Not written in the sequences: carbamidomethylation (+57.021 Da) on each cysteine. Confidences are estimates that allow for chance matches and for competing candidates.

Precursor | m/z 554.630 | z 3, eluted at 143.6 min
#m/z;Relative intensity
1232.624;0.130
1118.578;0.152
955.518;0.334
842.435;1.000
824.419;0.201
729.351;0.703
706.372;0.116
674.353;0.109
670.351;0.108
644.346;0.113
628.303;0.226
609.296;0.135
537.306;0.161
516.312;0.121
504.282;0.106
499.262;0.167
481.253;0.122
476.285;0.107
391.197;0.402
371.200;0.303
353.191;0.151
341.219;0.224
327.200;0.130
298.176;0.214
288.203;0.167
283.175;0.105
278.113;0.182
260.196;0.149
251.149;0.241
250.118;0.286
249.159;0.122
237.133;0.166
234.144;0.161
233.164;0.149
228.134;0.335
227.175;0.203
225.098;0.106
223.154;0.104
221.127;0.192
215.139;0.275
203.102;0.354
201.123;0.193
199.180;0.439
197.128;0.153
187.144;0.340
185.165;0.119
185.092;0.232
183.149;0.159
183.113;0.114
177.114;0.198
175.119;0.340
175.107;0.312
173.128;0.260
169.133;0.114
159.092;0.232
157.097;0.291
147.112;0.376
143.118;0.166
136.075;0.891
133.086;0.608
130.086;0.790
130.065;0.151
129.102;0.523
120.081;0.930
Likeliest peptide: TTLLNYILTEQHSK selected as M+1 (0.90)
Modified residues: none | Monoisotopic mass: 1659.8832 Da | Explained intensity: 63% | Neutral mass: 1660.868 Da (M+1 peak)
Matched peaks: [(129.102, "y1-H2O"), (130.086, "y1-NH3"), (136.075, "imm. Y"), (147.112, "y1"), (175.107, "a2"), (185.092, "b2-H2O"), (187.144, "internal TL-CO"), (197.128, "internal TL-H2O"), (199.180, "internal LL-CO"), (203.102, "b2"), (215.139, "internal TL"), (225.098, "internal HS"), (227.175, "internal LL"), (228.134, "internal LN"), (234.144, "y2"), (250.118, "internal NY-CO"), (278.113, "internal NY"), (298.176, "b3-H2O"), (341.219, "internal LLN"), (353.191, "y3-H2O"), (371.200, "y3"), (391.197, "internal LNY"), (481.253, "y4-H2O"), (499.262, "y4"), (504.282, "internal LLNY"), (628.303, "y5"), (706.372, "b6"), (729.351, "y6"), (824.419, "y7-H2O"), (842.435, "y7"), (955.518, "y8"), (1118.578, "y9"), (1232.624, "y10")]

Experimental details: Source species: Homo sapiens. Sample details: run type: fraction series; strain: HEK293; material: cells; dose: 250 µg peptide; fraction: 06. The protease here was trypsin. MS/MS fragmentation: HCD.